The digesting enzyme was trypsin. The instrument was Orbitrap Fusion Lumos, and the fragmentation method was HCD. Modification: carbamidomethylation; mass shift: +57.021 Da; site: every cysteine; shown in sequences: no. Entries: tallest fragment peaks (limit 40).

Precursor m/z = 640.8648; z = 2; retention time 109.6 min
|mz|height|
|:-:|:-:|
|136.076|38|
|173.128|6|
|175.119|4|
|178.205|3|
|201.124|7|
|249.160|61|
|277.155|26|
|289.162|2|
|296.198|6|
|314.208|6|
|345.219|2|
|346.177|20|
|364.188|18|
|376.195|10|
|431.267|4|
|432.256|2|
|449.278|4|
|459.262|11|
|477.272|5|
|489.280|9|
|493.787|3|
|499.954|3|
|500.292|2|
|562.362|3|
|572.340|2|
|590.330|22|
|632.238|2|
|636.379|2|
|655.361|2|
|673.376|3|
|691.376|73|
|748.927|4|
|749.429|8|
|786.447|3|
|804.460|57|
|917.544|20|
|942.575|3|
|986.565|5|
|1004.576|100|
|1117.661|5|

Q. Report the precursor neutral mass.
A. The calculation (m/z − 1.00728) × 2 returns 1279.715 Da.

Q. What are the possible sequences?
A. YLSLLTTLSNR (confidence 99%)

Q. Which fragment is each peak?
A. Imm-Y = 136.076, internal LS-CO = 173.128, y1 = 175.119, internal LS = 201.124, a2 = 249.160, b2 = 277.155, y2 = 289.162, internal LSL-H2O = 296.198, internal LSL = 314.208, b3-H2O = 346.177, b3 = 364.188, y3 = 376.195, a4 = 449.278, b4-H2O = 459.262, b4 = 477.272, y4 = 489.280, y9-H2O(2+) = 493.787, y5 = 590.330, y6 = 691.376, y7-H2O = 786.447, y7 = 804.460, y8 = 917.544, y9-H2O = 986.565, y9 = 1004.576, y10 = 1117.661

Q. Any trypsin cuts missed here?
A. Count: 0.

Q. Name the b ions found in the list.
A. b2, b3 and b4.

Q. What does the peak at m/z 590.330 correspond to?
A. The signal at m/z 590.330 is annotated y5: the last 5 residues (TLSNR), charge 1+.